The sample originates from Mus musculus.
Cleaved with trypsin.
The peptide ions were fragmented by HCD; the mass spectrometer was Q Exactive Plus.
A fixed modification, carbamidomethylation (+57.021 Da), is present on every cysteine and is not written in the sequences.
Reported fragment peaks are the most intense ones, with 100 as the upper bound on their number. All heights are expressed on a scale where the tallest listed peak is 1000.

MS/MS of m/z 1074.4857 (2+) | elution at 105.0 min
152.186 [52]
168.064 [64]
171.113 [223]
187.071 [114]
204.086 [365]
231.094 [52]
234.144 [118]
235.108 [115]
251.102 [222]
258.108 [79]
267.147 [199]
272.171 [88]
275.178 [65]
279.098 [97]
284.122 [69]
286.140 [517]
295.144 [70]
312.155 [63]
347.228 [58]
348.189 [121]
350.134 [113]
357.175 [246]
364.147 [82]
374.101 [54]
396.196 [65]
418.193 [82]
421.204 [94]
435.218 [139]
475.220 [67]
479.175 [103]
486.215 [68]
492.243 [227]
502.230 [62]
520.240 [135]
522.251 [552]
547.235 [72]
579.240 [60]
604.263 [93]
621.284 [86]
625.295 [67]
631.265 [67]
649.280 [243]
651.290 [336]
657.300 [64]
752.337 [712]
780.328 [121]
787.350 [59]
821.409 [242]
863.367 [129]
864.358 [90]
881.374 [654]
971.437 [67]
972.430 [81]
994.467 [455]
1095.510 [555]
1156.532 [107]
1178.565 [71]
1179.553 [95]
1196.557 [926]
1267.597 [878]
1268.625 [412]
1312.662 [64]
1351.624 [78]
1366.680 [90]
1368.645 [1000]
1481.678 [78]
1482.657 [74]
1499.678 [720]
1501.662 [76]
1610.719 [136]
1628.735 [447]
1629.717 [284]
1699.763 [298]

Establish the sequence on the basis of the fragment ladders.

Neutral precursor mass: 2146.957 Da, from m/z 1074.4857 at charge 2+.

y series, C-terminal residue first, counted from water plus a proton (19.018):
y2 234.144: +215.126 = a mass that would fit K + S
y3 348.189: +114.045 = N
y4 435.218: +87.029 = S
y5 522.251: +87.033 = S
y6 651.290: +129.039 = E
y7 752.337: +101.047 = T
y9 994.467: +242.130 = a mass that would fit E + L/I, or K + N
y10 1095.510: +101.043 = T
y11 1196.557: +101.047 = T
y13 1368.645: +172.088 = a mass that would fit A + T
y14 1499.678: +131.033 = M
y15 1628.735: +129.057 = E
y16 1699.763: +71.028 = A
Delta mass, final y ion to intact peptide (MH+): 448.20 = a stretch of undetermined residues

Starting from a proton (1.007), the b series reads from the N-terminus:
b2 171.113: +170.106 = a mass that would fit A + V, or G + L/I
b3 286.140: +115.027 = D
b5 520.240: +234.100 = a mass that would fit A + Y, or F + S, or H + P
b6 649.280: +129.040 = E
b7 780.328: +131.048 = M
b8 881.374: +101.046 = T
b ion 1267.597: +386.223 = a stretch of undetermined residues

From b 286.140, y 1699.763 and the neutral mass: 163.07 = Y
From b 881.374, y 1196.557 and the neutral mass: 71.04 = A
From b 1267.597, y 994.467 and the neutral mass: 113.09 = L/I
From b 1267.597, y 752.337 and the neutral mass: 129.04 = E

Putting the steps together: <170.106>DYAEMTATTLETESSN<215.126>. This is not a full sequence. L stands for leucine or isoleucine, which have the same mass.

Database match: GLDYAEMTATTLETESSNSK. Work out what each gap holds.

Gap 170.106 -> GL (170.106)
Gap 215.126 -> SK (215.127)
Whole peptide: calculated 2146.958 Da, measured 2146.957.

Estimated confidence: very high
Fragment matches: 171.11 -> b2, 234.14 -> y2, 235.11 -> int. YA, 251.10 -> int. DY-CO, 279.10 -> int. DY, 286.14 -> b3, 348.19 -> y3, 350.13 -> int. DYA, 364.15 -> int. YAE, 418.19 -> y4-NH3, 435.22 -> y4, 479.18 -> int. DYAE, 492.24 -> a5, 502.23 -> b5-H2O, 520.24 -> b5, 522.25 -> y5, 621.28 -> a6, 625.30 -> y12-H2O^2, 631.27 -> b6-H2O, 649.28 -> b6, 651.29 -> y6, 752.34 -> y7, 780.33 -> b7, 863.37 -> b8-H2O, 864.36 -> y8-NH3, 881.37 -> b8, 994.47 -> y9, 1095.51 -> y10, 1178.57 -> y11-H2O, 1179.55 -> y11-NH3, 1196.56 -> y11, 1267.60 -> b12, 1351.62 -> y13-NH3, 1368.65 -> y13, 1481.68 -> y14-H2O, 1482.66 -> y14-NH3, 1499.68 -> y14, 1610.72 -> y15-H2O, 1628.74 -> y15, 1699.76 -> y16